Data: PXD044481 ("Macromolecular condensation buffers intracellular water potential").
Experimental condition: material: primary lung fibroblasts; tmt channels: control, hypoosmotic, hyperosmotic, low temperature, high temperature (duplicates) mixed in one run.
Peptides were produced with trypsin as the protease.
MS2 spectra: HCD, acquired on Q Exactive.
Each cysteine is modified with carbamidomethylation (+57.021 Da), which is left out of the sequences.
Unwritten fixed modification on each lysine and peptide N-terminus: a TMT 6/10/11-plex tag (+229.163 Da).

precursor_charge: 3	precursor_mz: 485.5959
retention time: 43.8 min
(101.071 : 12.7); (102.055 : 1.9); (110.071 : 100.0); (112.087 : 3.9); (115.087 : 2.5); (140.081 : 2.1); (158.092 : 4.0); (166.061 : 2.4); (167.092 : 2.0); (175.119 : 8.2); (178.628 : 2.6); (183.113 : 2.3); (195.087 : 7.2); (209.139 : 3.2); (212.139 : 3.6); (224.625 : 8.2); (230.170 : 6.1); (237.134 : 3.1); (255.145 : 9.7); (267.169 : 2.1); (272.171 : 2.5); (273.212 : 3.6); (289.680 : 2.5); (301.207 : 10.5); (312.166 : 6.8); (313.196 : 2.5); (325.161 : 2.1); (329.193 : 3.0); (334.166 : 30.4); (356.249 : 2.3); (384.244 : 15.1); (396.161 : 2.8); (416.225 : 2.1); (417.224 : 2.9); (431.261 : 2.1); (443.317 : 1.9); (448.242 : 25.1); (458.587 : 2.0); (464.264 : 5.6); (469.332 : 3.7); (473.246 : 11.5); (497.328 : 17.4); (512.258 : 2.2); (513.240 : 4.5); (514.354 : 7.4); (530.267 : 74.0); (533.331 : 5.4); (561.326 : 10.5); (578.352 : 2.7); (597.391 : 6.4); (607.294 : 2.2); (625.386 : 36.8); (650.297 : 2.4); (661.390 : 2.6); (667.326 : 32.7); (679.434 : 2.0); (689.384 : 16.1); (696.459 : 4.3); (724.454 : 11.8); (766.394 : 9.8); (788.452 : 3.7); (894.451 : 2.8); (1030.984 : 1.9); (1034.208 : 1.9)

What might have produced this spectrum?
AM(ox)LQVHGGSGPR
Reliability: 0.99
Not ruled out: none close

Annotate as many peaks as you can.
y1 +R	175.119
y2 +P	272.171
y3 +G	329.193
y4 +S	416.225
y5 +G	473.246
y6 +G	530.267
y7 +H	667.326
y7(2+)	334.166
y8 +V	766.394
y9 +Q	894.451
b1 +A	301.207
b2 +M(ox)	448.242
b3 +L	561.326
b4 +Q	689.384
b5 +V	788.452
y1-17	158.092
y2-17	255.145
y3-17	312.166
y6-18	512.258
y6-17	513.240
y7-17	650.297
y7-18(2+)	325.161
b2-64	384.244
b3-64	497.328
b4-64	625.386
b5-64	724.454
a1	273.212
a3	533.331
a4	661.390
parent-64(3+)	464.264
internal HG-28	167.092
internal HG	195.087
internal VH-28	209.139
internal VH	237.134
imm Q	101.071
imm H	110.071
imm R-17	112.087
cleaved tag	230.170

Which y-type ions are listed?
y1, y2, y3, y4, y5, y6, y7, y8 and y9.

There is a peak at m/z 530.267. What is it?
m/z 530.267, ion y6, the last 6 residues (GGSGPR), charge 1+.